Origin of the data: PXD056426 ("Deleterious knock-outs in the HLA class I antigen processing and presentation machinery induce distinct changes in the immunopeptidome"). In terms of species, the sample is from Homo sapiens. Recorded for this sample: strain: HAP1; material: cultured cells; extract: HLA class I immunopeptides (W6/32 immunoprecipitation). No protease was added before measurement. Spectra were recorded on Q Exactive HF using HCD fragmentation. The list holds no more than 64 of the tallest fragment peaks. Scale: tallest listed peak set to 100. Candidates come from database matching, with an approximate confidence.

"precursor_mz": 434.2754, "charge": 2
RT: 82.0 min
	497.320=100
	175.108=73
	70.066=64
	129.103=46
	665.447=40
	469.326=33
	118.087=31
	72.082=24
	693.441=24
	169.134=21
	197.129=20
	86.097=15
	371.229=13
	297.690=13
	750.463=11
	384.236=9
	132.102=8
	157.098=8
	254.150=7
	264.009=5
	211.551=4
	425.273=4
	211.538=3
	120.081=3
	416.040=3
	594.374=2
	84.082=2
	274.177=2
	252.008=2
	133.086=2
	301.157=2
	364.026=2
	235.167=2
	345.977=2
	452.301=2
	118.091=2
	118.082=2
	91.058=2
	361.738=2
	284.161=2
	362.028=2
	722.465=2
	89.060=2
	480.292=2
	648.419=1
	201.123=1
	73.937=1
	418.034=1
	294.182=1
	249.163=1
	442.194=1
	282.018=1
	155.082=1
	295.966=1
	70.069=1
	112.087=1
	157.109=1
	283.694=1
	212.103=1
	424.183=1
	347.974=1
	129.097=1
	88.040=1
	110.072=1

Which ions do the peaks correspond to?
118.087 y1, 175.108 y2, 274.177 y3, 371.229 y4, 384.236 b4, 497.320 b5, 249.163 b5^2, 594.374 b6, 297.690 b6^2, 693.441 b7, 750.463 b8, 157.098 y2-H2O, 480.292 b5-NH3, 469.326 a5, 665.447 a7, 722.465 a8, 425.273 p-H2O^2, 169.134 PV-CO internal, 197.129 PV internal, 254.150 PVG internal, 70.066 imm P, 72.082 imm V, 86.097 imm L/I, 112.087 imm R-NH3

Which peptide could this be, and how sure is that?
RLGGIPVGV, probability 99%